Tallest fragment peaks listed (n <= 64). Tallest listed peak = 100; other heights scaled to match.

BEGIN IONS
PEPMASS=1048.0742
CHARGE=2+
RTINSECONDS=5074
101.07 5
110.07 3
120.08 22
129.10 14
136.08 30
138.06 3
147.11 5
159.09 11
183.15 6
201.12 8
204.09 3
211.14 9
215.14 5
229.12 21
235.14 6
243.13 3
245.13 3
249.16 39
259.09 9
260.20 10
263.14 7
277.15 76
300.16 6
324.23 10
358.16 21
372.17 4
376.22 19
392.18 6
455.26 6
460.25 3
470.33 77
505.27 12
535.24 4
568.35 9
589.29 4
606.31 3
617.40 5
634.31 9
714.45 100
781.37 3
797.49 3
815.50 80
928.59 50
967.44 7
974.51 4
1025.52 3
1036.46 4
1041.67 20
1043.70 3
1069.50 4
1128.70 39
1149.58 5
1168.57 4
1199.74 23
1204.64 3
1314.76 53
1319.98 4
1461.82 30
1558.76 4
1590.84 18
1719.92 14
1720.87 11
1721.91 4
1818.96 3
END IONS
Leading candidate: LYVEEFDASLLTPFPLLK (confident)
Mods: none
Monoisotopic mass: 2094.1289 Da
Intensity explained: 88%
Neutral mass: 2094.134 Da
Assigned peaks: 147.11 = y1 | 260.20 = y2 | 470.33 = y4 | 617.40 = y5 | 714.45 = y6 | 815.50 = y7 | 928.59 = y8 | 1041.67 = y9 | 1128.70 = y10 | 1199.74 = y11 | 1314.76 = y12 | 1461.82 = y13 | 1719.92 = y15 | 277.15 = b2 | 376.22 = b3 | 505.27 = b4 | 634.31 = b5 | 781.37 = b6 | 967.44 = b8 | 129.10 = y1-H2O | 797.49 = y7-H2O | 1036.46 = b9-H2O | 249.16 = a2 | 183.15 = internal-PL-CO | 201.12 = internal-SL | 211.14 = internal-PL | 215.14 = internal-LT | 229.12 = internal-VE | 235.14 = internal-YV-CO | 245.13 = internal-PF | 259.09 = internal-EE | 263.14 = internal-YV | 324.23 = internal-PLL | 358.16 = internal-VEE | 392.18 = internal-YVE | 455.26 = internal-PFPL | 568.35 = internal-PFPLL | 120.08 = imm(F) | 136.08 = imm(Y)

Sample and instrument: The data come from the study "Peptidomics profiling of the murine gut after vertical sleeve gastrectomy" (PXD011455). This sample is of Mus musculus origin. The samples were not digested with a protease. Acquired on Q Exactive.